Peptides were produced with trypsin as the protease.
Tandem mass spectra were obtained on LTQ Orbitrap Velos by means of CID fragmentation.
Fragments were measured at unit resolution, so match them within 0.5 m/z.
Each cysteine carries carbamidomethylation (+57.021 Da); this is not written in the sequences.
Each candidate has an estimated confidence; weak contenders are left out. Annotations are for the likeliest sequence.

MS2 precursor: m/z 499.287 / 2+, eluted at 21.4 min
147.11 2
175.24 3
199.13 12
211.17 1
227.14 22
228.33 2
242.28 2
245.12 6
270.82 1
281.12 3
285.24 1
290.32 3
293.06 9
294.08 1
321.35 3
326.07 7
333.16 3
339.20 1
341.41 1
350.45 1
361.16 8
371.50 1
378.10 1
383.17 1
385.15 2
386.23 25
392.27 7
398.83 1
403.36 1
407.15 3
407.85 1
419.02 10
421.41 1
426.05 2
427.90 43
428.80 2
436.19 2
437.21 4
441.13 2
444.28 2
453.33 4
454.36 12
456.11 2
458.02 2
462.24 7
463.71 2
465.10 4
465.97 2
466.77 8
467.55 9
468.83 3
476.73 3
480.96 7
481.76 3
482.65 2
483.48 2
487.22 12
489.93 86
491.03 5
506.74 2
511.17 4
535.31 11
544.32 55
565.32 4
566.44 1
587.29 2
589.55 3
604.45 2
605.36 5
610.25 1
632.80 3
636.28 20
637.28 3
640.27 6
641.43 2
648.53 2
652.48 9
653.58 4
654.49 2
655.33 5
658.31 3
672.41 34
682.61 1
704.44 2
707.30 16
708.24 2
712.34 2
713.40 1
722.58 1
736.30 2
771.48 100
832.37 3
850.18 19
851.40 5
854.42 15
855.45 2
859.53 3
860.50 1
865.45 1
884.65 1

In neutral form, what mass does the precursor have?
The value is 996.559 Da, the product of (m/z − 1.00728) and 2.

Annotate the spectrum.
y4 487.22
y5 +G 544.32
y6 +Q 672.41
y7 +V 771.48
y7^2 386.23
b2 +LI 227.14
b4 +VQ 454.36
y6-NH3 655.33
a2 199.13
precursor-H2O^2 489.93

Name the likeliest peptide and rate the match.
LIVQGPNEK, 0.99

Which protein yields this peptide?
Glutathione reductase (HYQ45_006365, A0A8I2ZQ63), residues 412 to 420.